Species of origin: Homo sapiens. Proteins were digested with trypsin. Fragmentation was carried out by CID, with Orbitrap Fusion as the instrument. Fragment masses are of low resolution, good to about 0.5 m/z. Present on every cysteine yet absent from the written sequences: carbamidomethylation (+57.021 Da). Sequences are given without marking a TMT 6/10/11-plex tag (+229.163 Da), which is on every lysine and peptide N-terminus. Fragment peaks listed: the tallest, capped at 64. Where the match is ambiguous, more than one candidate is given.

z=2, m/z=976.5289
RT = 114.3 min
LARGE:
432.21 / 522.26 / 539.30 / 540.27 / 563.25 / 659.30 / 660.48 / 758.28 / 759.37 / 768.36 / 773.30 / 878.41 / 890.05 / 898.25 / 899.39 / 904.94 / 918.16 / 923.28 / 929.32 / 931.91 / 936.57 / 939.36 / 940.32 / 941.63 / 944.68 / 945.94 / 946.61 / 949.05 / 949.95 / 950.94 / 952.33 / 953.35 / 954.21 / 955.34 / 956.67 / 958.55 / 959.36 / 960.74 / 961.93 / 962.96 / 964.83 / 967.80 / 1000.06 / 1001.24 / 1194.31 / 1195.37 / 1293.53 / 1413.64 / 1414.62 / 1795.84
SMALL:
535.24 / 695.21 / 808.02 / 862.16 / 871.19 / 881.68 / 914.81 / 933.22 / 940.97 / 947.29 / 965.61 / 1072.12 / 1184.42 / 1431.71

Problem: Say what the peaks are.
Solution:
539.30 y2 +YK
768.36 y4 +ND
881.68 y5 +L
952.33 y6 +A
1194.31 y8 +LE
1293.53 y9 +V
522.26 b2 +YE
659.30 b3 +H
758.28 b4 +V
871.19 b5 +L
1184.42 b8 +EAL
1413.64 b10 +ND
967.80 prec-H2O++
540.27 y2 M+1
759.37 b4 M+1

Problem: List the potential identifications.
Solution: YEHVLEALNDYK
Posterior probability: 99%

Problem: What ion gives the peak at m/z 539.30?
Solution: The ion y2 accounts for m/z 539.30: the last 2 residues (YK), charge 1+.

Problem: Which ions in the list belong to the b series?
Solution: b2, b3, b4, b5, b8 and b10.